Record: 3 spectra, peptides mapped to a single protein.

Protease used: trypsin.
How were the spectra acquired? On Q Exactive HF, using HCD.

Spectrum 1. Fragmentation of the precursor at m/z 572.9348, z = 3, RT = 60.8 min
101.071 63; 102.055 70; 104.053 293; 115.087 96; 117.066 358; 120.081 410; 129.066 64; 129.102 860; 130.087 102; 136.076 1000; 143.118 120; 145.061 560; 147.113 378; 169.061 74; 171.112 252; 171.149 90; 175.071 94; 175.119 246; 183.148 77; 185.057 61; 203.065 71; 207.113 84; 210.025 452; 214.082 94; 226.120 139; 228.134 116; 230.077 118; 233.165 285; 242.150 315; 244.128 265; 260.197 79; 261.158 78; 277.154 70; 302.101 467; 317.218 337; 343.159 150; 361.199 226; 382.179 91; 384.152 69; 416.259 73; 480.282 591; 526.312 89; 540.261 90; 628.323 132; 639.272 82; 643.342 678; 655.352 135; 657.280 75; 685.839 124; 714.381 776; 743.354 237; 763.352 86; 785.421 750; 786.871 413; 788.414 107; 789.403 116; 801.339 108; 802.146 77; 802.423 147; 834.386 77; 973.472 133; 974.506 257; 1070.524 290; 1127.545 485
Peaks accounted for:
104.05 imm(M)
117.07 a2
129.10 y1-H2O
130.09 y1-NH3
136.08 imm(Y)
143.12 GL-CO internal
145.06 b2
147.11 y1
171.11 GL internal
175.07 SS internal
185.06 SD-H2O internal
203.07 SD internal
214.08 b3-H2O
244.13 DK internal
260.20 y2
317.22 y3
384.15 YYG internal
480.28 y4
628.32 y12(2+)
643.34 y5
685.84 y13(2+)
714.38 y6
743.35 y14(2+)
785.42 y7
786.87 y15(2+)
801.34 b9
973.47 y9
1070.52 y10
1127.55 y11
Assignment: GSSDDKGPGMAAYYGLK
Confidence: 99%

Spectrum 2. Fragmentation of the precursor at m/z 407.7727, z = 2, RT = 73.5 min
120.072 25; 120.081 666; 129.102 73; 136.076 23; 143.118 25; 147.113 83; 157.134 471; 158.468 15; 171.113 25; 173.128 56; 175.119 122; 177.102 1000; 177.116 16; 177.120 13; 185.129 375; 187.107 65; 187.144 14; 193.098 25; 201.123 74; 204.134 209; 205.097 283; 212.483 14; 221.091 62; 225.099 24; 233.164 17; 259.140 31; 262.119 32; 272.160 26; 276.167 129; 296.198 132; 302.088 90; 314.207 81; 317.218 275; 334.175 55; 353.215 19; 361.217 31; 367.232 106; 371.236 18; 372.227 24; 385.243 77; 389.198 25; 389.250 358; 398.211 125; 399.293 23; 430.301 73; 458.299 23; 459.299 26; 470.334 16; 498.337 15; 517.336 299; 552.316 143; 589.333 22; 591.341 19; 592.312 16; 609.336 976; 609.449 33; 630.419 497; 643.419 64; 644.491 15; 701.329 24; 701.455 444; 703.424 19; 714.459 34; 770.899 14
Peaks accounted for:
129.10 y1-H2O
147.11 y1
157.13 a2
185.13 b2
187.11 y2-NH3
204.13 y2
272.16 AIS internal
296.20 ISI-H2O internal
314.21 ISI internal
317.22 y3
367.23 b4-H2O
385.24 b4
430.30 y4
517.34 y5
630.42 y6
701.46 y7
Assignment: IAISIIGK
Confidence: 99%

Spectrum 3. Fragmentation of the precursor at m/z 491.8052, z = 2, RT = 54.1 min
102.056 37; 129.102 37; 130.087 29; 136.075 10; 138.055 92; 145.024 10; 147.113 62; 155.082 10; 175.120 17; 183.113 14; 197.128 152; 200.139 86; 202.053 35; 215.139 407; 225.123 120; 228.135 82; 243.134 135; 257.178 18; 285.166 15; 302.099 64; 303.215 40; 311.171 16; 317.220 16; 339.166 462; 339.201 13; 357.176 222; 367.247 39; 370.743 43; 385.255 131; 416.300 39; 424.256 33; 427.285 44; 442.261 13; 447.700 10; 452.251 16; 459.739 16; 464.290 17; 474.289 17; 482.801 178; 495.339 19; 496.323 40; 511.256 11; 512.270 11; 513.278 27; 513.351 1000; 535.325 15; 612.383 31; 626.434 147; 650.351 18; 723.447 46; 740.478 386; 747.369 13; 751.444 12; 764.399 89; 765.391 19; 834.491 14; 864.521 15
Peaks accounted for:
102.06 a1
129.10 y1-H2O
130.09 y1-NH3
147.11 y1
200.14 LN-CO internal
215.14 a2
225.12 b2-H2O
228.14 LN internal
243.13 b2
257.18 y4(2+)
303.22 y2
339.17 b3-H2O
357.18 b3
367.25 PIR internal
370.74 y6(2+)
416.30 y3
427.29 y7(2+)
452.25 b4-H2O
482.80 precursor-H2O(2+)
495.34 y4-H2O
496.32 y4-NH3
513.35 y4
626.43 y5
723.45 y6-NH3
740.48 y6
Assignment: ELNLPIRK
Confidence: 99%
Apparently also in the isolation window: AM(+15.99)NDAFGIK [z=2] - y3 317.22, y4 464.29, y5 535.33, y6 650.35, y7 764.40

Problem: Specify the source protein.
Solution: Dipeptidase PepV (BSQ49_08040, A0A3Q8CKJ9, Liquorilactobacillus hordei).

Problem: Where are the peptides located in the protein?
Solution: GSSDDKGPGMAAYYGLK (115-131), ELNLPIRK (135-142), IAISIIGK (257-264).

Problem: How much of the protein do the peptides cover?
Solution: 7%, that is 33 of 466 residues.